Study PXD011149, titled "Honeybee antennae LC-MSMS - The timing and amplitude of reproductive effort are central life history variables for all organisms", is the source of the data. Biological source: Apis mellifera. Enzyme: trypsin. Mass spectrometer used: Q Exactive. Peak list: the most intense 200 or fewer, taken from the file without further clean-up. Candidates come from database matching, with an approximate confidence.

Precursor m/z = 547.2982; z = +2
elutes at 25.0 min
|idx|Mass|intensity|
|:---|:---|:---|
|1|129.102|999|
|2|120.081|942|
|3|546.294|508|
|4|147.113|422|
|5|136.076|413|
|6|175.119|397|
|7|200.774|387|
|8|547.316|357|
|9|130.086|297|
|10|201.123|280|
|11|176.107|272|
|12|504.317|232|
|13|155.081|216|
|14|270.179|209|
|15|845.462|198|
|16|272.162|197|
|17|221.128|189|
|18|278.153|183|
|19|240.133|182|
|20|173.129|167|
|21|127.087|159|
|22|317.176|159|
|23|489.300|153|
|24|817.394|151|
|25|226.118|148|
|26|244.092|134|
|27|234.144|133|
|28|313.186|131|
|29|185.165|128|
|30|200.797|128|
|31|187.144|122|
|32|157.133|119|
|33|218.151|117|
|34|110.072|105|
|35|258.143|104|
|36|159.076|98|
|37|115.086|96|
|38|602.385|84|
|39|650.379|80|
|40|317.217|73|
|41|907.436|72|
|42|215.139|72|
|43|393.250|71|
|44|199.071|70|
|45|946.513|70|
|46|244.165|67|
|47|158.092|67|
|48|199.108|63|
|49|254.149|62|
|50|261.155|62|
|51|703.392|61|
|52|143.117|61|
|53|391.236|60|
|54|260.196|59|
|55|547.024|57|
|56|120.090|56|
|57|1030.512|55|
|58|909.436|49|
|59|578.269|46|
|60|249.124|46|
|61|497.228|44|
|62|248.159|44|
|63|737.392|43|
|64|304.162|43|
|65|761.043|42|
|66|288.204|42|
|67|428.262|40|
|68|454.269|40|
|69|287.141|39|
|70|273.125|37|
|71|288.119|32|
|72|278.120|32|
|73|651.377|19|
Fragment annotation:
mz,ion
147.113,y1+
218.151,y2+
489.300,y5+
602.385,y6+
845.462,y8+
946.513,y9+
249.124,b2+
129.102,y1-H2O+
130.086,y1-NH3+
201.123,y2-NH3+
221.128,a2+
254.149,internal-LGT-H2O
272.162,internal-LGT
120.081,F immonium
Proposed peptides:
* FTDQLGTIAK | confident
Precursor mass error: +0.3 ppm
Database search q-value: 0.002
From protein: Collagen alpha-1(IV) chain isoform X1 (LOC725926, A0A7M7G9D4)
Position in protein: 417-426
Protein's organism: Apis mellifera